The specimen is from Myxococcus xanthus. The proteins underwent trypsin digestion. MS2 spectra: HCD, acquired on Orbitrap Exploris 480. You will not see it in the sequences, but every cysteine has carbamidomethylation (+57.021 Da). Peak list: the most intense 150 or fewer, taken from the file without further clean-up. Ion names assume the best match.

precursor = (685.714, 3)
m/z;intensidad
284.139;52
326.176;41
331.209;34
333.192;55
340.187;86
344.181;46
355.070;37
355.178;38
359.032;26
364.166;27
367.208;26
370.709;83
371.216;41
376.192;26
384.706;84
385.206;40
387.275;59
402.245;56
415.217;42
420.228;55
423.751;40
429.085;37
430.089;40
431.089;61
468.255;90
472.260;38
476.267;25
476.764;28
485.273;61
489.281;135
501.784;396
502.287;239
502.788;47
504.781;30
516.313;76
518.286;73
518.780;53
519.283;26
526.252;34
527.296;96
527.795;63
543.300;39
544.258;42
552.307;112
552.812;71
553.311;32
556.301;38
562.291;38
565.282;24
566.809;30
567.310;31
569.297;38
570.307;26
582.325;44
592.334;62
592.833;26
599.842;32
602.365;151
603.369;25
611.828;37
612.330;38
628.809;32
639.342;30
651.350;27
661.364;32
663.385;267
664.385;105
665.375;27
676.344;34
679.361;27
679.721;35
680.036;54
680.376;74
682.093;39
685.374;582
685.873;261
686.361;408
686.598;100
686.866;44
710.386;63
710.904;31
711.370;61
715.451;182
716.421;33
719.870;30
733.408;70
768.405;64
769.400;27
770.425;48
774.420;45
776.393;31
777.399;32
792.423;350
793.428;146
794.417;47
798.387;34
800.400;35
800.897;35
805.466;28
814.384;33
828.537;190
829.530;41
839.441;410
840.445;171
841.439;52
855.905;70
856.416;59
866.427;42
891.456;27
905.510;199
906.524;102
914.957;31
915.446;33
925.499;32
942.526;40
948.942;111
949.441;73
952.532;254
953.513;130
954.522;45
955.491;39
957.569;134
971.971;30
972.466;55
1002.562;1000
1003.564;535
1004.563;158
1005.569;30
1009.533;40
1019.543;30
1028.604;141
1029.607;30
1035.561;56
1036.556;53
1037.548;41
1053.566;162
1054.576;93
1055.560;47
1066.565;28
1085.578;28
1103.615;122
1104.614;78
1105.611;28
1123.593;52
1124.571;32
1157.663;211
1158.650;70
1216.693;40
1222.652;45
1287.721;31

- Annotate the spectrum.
  y3 +VLR = 387.28 | y4 +E = 516.31 | y5 +F = 663.39 | y6 +E = 792.42 | y7 +L = 905.51 | y8 +P = 1002.56 | y8^2+ = 501.78 | y9 +T = 1103.62 | y9^2+ = 552.31 | y10 +L = 1216.69 | y11 +A = 1287.72 | b4 = 485.27 | b5 +P = 582.33 | b6 +W = 768.41 | b6^2+ = 384.71 | b7 +A = 839.44 | b7^2+ = 420.23 | b8 +L = 952.53 | b8^2+ = 476.76 | b9 +T = 1053.57 | b9^2+ = 527.30 | b13^2+ = 770.43 | y6-H2O = 774.42 | y9-H2O^2+ = 543.30 | y10-H2O^2+ = 599.84 | y16-NH3^2+ = 955.49 | b6-NH3^2+ = 376.19 | b8-NH3^2+ = 468.26 | b9-H2O = 1035.56 | b9-H2O^2+ = 518.29 | b9-NH3^2+ = 518.78 | b10-H2O^2+ = 566.81 | b10-NH3^2+ = 567.31 | precursor-H2O^3+ = 679.72 | precursor-NH3^3+ = 680.04 | int. PW = 284.14 | int. PLE = 340.19 | int. PWA = 355.18 | b6^2+ isotope = 385.21 | y8^2+ isotope = 502.29 | y8^2+ 2nd isotope = 502.79 | b9-NH3^2+ isotope = 519.28 | b9^2+ isotope = 527.80 | y9^2+ isotope = 552.81 | y9^2+ 2nd isotope = 553.31 | y5 isotope = 664.39 | precursor-NH3^3+ isotope = 680.38 | y6 isotope = 793.43 | b7 isotope = 840.45 | y8 isotope = 1003.56 | y8 2nd isotope = 1004.56 | y8 3rd isotope = 1005.57 | b9-H2O isotope = 1036.56 | b9 isotope = 1054.58 | y9 isotope = 1104.61 | y9 2nd isotope = 1105.61

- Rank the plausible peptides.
  KLENPWALTPLEFEVLR
Est. probability: 0.99
Also possible: none in contention
Likely also present: TLEAEILLSAVGR, 2+, precursor 686.40. Ions: y3 = 331.21 | b3 = 344.18 | y4 = 402.25 | b4 = 415.22 | y5 = 489.28 | b5 = 544.26 | y6 = 602.37 | y7 = 715.45 | y8 = 828.54 | y9 = 957.57